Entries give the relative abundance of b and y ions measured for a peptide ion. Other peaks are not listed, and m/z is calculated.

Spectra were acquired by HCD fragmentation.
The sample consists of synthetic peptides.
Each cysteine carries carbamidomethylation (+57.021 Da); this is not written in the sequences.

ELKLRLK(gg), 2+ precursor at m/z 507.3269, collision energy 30
243.134 | 8.00 b2
261.156 | 26.00 y1
371.229 | 2.00 b3
374.240 | 17.00 y2
377.253 | 3.00 b6^2
386.264 | 81.98 y5^2
442.806 | 41.99 y6^2
484.313 | 6.00 b4
530.341 | 46.00 y3
640.414 | 7.00 b5
643.425 | 100.00 y4
753.498 | 12.00 b6
771.520 | 72.02 y5

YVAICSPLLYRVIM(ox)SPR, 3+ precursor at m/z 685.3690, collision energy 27
263.139 | 29.79 b2
334.176 | 20.21 b3
447.260 | 2.13 b4
680.892 | 8.51 y11^2
724.408 | 17.02 y12^2
804.423 | 60.64 y13^2
860.966 | 27.66 y14^2
896.484 | 100.00 y15^2
946.018 | 4.25 y16^2

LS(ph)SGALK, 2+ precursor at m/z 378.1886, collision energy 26
147.113 | 60.01 y1
260.197 | 54.00 y2
281.090 | 24.00 b2
331.234 | 17.00 y3
388.255 | 45.00 y4
475.287 | 100.00 y5
642.286 | 83.98 y6

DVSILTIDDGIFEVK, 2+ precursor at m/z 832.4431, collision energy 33
147.113 | 14.28 y1
215.103 | 65.72 b2
246.181 | 24.28 y2
302.135 | 94.29 b3
375.224 | 15.71 y3
415.219 | 28.56 b4
522.292 | 48.56 y4
528.303 | 11.43 b5
625.337 | 1.43 y11^2
629.350 | 5.71 b6
635.376 | 5.71 y5
692.398 | 39.99 y6
807.425 | 24.28 y7
857.461 | 2.86 b8
922.452 | 61.43 y8
1035.536 | 48.56 y9
1136.583 | 100.00 y10
1249.667 | 68.55 y11
1362.751 | 7.14 y12
1449.784 | 8.57 y13

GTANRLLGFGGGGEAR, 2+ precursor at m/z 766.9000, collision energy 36
159.076 | 7.00 b2
175.119 | 54.98 y1
246.156 | 100.00 y2
344.156 | 6.00 b4
432.220 | 5.00 y4
489.242 | 6.00 y5
500.258 | 28.00 b5
546.263 | 9.00 y6
551.294 | 7.00 b12^2
595.325 | 8.00 y12^2
603.284 | 30.00 y7
613.342 | 10.00 b6
644.326 | 2.00 b14^2
687.865 | 6.00 y14^2
726.426 | 17.00 b7
750.353 | 20.00 y8
783.447 | 11.00 b8
807.374 | 91.02 y9
920.458 | 64.01 y10
930.516 | 15.00 b9
987.537 | 7.00 b10
1033.542 | 52.98 y11
1044.558 | 8.00 b11
1101.580 | 6.00 b12
1158.601 | 9.00 b13
1287.644 | 52.00 b14
1358.681 | 8.00 b15